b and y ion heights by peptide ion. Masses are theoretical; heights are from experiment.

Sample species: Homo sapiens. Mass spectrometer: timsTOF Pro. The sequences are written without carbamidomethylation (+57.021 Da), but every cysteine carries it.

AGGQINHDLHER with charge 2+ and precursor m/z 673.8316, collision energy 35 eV
304.162 : 0.898 y2,
314.146 : 1.000 b4,
427.230 : 0.555 b5,
441.220 : 0.992 y3,
541.273 : 0.758 b6,
554.305 : 0.438 y4,
669.331 : 0.469 y5,
793.359 : 0.094 b8,
806.390 : 0.312 y6,
906.443 : 0.344 b9,
920.433 : 0.625 y7,
1033.517 : 0.188 y8,
1043.502 : 0.289 b10,
1172.544 : 0.172 b11

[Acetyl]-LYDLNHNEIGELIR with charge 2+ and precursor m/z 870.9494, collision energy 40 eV
288.203 : 0.645 y2,
319.165 : 0.421 b2,
401.287 : 0.620 y3,
434.192 : 1.000 b3,
530.330 : 0.694 y4,
547.276 : 0.752 b4,
587.351 : 0.769 y5,
661.319 : 0.198 b5,
700.435 : 0.562 y6,
798.378 : 0.198 b6,
829.478 : 0.413 y7,
912.421 : 0.099 b7,
943.521 : 0.587 y8,
1041.464 : 0.182 b8,
1080.580 : 0.579 y9,
1154.548 : 0.083 b9,
1194.623 : 0.388 y10,
1211.569 : 0.099 b10,
1307.707 : 0.364 y11,
1340.612 : 0.083 b11,
1422.734 : 0.388 y12,
1566.780 : 0.182 b13

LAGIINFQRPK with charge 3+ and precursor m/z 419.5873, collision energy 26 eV
242.150 : 0.551 b3,
244.166 : 0.796 y2,
355.234 : 0.466 b4,
395.222 : 0.415 y6 2+,
400.267 : 0.704 y3,
451.764 : 0.593 y7 2+,
508.306 : 0.093 y8 2+,
528.325 : 0.517 y4,
536.817 : 1.000 y9 2+,
675.394 : 0.796 y5,
789.437 : 0.466 y6,
902.521 : 0.347 y7,
1072.626 : 0.212 y9